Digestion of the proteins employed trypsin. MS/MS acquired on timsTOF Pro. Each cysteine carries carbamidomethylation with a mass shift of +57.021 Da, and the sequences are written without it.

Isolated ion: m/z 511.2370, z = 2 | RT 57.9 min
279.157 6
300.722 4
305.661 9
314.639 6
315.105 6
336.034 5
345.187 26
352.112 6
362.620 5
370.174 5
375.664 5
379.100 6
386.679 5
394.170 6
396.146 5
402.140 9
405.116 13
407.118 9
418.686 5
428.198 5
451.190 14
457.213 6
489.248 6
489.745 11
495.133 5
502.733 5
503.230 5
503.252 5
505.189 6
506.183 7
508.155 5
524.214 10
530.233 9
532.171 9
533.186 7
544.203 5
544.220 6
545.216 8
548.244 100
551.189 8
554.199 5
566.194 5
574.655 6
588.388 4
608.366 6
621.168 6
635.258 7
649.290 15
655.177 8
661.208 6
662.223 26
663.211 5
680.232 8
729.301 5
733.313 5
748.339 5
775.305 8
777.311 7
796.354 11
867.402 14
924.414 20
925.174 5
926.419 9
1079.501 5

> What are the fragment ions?
394.170: y(3)
402.140: internal-PGCS
451.190: y(4)
530.233: y(5)-H2O
548.244: y(5)
649.290: y(6)
796.354: y(7)
867.402: y(8)
924.414: y(9)

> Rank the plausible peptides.
- PGAFTPGCSK, secure, 99%